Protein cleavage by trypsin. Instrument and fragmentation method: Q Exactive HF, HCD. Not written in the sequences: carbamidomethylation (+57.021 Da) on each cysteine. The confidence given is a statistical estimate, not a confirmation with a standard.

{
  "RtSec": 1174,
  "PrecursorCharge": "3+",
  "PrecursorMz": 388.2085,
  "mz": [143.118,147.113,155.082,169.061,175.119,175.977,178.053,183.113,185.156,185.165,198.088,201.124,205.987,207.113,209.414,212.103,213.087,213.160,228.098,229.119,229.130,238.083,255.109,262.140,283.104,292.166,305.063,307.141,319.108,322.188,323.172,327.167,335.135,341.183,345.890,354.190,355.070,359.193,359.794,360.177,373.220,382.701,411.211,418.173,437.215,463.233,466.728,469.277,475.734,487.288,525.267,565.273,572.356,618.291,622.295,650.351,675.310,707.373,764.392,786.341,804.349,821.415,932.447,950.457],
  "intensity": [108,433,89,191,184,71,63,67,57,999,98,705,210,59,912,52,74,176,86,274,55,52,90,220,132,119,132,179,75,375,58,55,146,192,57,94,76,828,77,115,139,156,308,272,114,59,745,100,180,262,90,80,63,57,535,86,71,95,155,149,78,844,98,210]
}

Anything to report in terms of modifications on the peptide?
No, nothing to report.

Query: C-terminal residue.
Lysine, i.e. K.

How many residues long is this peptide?
Residue count: 11.

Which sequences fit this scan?
IVEGGGYKPDK
Estimated confidence: very strong, 99%

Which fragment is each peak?
185.165 -> a2 | 821.415 -> y8 | 359.193 -> y3 | 466.728 -> y9-18^2+ | 201.124 -> int. VE-28 | 147.113 -> y1 | 411.211 -> y8^2+ | 229.119 -> int. VE | 487.288 -> y4 | 262.140 -> y2 | 950.457 -> y9 | 341.183 -> y3-18 | 475.734 -> y9^2+ | 213.160 -> b2 | 382.701 -> y7^2+ | 764.392 -> y7 | 335.135 -> int. GGGY | 292.166 -> int. YK | 469.277 -> y4-18 | 932.447 -> y9-18 | 707.373 -> y6 | 354.190 -> y6^2+ | 525.267 -> y10^2+ | 650.351 -> y5 | 213.087 -> int. PD

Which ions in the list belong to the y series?
y1, y2, y3, y4, y5, y6, y7, y8, y9 and y10.

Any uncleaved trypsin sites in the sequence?
There are none.

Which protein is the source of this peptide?
CD99 antigen-like protein 2 (Cd99l2, Q8BIF0), residues 129 to 139.